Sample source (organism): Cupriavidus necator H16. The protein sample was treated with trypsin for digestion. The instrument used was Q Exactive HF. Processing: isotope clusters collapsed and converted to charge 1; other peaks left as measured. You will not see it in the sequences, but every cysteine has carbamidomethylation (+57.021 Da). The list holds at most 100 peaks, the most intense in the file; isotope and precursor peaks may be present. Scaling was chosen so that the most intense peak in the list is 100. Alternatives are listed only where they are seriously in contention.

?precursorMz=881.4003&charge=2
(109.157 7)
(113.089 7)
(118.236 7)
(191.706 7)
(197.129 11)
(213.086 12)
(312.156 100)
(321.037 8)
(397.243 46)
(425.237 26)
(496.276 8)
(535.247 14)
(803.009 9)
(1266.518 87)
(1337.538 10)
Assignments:
  535.247 y5
  1266.518 y11
  197.129 b2
  312.156 b3
  425.237 b4
  496.276 b5
  397.243 a4
  213.086 internal PD
Plausible peptides:
  (+26)-LGDIAPDFEQDSSEGR (confidence 40%)
Observed mass: 1760.786 Da